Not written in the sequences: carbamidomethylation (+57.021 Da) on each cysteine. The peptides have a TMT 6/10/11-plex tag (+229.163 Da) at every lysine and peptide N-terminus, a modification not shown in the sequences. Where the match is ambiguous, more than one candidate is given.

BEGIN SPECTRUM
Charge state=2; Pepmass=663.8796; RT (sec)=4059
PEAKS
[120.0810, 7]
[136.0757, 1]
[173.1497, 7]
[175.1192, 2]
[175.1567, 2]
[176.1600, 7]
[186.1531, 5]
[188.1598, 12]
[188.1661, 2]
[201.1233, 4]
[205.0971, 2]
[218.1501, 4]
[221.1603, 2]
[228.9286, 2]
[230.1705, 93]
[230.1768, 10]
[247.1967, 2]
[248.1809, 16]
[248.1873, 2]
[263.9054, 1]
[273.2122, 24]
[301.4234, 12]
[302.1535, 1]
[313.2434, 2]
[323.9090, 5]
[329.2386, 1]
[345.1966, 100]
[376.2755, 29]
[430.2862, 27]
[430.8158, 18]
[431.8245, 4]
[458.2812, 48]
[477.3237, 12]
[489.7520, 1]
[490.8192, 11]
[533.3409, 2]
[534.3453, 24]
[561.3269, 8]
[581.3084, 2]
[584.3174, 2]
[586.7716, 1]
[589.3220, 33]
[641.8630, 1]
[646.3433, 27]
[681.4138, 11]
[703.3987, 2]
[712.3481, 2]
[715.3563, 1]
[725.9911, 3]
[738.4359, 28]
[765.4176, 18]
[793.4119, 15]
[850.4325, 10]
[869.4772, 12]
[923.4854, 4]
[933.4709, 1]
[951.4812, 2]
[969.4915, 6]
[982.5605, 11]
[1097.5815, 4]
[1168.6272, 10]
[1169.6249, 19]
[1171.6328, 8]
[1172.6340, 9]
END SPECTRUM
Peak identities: 376.2755 -> y1 +K | 477.3237 -> y2 +T | 534.3453 -> y3 +G | 681.4138 -> y4 +F | 738.4359 -> y5 +G | 869.4772 -> y6 +M | 982.5605 -> y7 +L | 345.1966 -> b1 +D | 458.2812 -> b2 +L | 589.3220 -> b3 +M | 646.3433 -> b4 +G | 793.4119 -> b5 +F | 850.4325 -> b6 +G | 951.4812 -> b7 +T | 933.4709 -> b7-H2O | 430.2862 -> a2 | 561.3269 -> a3 | 765.4176 -> a5 | 923.4854 -> a7 | 205.0971 -> GF internal | 302.1535 -> LMG internal | 120.0810 -> imm(F) | 230.1705 -> intact tag
Peptide call: DLMGFGTK (99%)
Mods: only the fixed ones | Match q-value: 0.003 | Source protein: Serine/threonine-protein kinase mTOR (Mtor, Q9JLN9) | Position in protein: 302-309 | Stretches of unproven order: none

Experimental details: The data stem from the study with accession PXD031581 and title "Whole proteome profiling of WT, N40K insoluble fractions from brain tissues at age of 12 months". This sample is of Mus musculus origin. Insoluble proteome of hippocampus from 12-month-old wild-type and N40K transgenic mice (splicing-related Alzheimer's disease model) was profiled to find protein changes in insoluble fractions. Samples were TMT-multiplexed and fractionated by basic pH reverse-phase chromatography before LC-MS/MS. Sample conditions: run type: fraction series; material: hippocampus; time: 12 months of age; extract: RIPA-insoluble fraction (8 M urea, 2% SDS); tmt mix: wild type and N40K transgenic; fraction: 25. Proteins were cut into peptides with trypsin. The instrument was Q Exactive HF, and the fragmentation method was HCD.